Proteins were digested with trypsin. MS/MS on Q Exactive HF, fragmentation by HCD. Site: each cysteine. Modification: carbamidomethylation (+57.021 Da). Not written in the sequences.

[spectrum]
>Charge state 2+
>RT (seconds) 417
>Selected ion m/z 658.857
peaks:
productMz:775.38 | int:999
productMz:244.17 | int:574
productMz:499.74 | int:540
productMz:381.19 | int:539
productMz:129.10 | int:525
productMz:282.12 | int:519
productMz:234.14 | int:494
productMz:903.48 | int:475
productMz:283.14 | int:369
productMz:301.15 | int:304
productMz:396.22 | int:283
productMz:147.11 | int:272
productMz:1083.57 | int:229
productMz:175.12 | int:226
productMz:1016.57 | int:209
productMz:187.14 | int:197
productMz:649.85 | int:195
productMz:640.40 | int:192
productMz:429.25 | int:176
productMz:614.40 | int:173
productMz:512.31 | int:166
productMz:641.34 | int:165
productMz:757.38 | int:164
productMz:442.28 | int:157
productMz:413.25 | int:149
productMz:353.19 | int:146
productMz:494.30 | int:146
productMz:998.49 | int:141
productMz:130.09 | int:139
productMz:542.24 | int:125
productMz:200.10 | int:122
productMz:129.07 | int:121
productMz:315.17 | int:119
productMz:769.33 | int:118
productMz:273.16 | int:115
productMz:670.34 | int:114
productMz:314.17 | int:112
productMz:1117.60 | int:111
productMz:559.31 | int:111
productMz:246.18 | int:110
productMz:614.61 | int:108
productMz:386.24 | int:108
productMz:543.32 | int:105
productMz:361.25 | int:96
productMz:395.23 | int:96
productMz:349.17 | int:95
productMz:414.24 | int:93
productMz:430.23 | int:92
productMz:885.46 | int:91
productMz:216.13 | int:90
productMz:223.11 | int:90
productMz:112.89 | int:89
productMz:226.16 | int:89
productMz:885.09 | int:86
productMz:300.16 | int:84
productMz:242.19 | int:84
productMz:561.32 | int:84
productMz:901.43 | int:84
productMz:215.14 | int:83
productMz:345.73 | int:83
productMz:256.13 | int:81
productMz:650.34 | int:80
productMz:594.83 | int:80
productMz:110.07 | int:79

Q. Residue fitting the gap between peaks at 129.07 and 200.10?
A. Measured gap 71.03 versus residue mass 71.04: a match to alanine (A).

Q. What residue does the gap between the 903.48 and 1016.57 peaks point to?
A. With a residue mass of 113.08, leucine or isoleucine (L/I) matches the gap of 113.09.

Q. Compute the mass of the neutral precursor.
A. (m/z − 1.00728) × 2 = 1315.699 Da.

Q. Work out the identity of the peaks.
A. 147.11 y1, 234.14 y2, 349.17 y3, 775.38 y7, 903.48 y8, 1016.57 y9, 1117.60 y10, 559.31 y10 2+, 594.83 y11 2+, 129.07 b2, 200.10 b3, 301.15 b4, 414.24 b5, 1083.57 b11, 129.10 y1-H2O, 130.09 y1-NH3, 216.13 y2-H2O, 757.38 y7-H2O, 885.46 y8-H2O, 283.14 b4-H2O, 396.22 b5-H2O, 273.16 a4, 386.24 a5, 649.85 parent-H2O 2+, 650.34 parent-NH3 2+, 187.14 internal-TI-CO, 215.14 internal-TI, 226.16 internal-KP, 242.19 internal-IK, 542.24 internal-PTVED

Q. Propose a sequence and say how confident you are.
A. GAATIKPTVEDSK
Confidence: very strong, 99%

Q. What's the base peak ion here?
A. Assignment for m/z 775.38: y7, i.e. the last 7 residues (PTVEDSK), charge 1+.